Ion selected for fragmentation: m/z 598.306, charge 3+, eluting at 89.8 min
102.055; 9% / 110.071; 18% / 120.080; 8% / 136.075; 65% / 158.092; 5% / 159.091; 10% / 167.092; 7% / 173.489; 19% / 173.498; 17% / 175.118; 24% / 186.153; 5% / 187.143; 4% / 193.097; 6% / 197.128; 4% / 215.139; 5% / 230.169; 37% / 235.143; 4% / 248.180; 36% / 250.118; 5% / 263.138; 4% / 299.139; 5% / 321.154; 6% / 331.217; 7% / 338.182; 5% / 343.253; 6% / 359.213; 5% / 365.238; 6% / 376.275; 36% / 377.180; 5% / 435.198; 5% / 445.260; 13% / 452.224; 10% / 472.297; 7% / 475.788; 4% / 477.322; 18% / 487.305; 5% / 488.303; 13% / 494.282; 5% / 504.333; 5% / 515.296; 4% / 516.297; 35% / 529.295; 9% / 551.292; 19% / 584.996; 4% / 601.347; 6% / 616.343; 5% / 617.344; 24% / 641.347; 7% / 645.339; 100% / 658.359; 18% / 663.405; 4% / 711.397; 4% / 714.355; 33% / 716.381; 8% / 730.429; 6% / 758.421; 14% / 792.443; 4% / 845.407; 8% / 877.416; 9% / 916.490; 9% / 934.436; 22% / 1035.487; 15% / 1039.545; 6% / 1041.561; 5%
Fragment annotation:
ion	m/z
y1	175.118
y2	338.182
y3	452.224
y4	551.292
y5	714.355
y6	877.416
y7	934.436
y8	1035.487
b1	331.217
b3	445.260
b4	516.297
b5	645.339
b6	758.421
b8	916.490
y1-NH3	158.092
y2-NH3	321.154
y3-NH3	435.198
a4	488.303
a5	617.344
a6	730.429
IT-CO internal	187.143
IT-H2O internal	197.128
IT internal	215.139
YV-CO internal	235.143
YV internal	263.138
YVN internal	377.180
Imm-E	102.055
Imm-Y	136.075
whole tag	230.169
Call: [TMT6plex]-TGGAEITGYYVNYR, secure, 99%
Mods: a TMT 6/10/11-plex tag on the N-terminus; Formula: C78[13C]4H122N19[15N]O25; Monoisotopic mass: 1791.8995 Da; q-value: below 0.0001; Observed mass: 1791.896 Da

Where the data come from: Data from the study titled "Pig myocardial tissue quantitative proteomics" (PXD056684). This sample is of Sus scrofa domesticus origin. Sample conditions: strain: Large White; material: myocardial tissue. The proteins had been digested by trypsin. How were the spectra acquired? On Orbitrap Fusion, using HCD.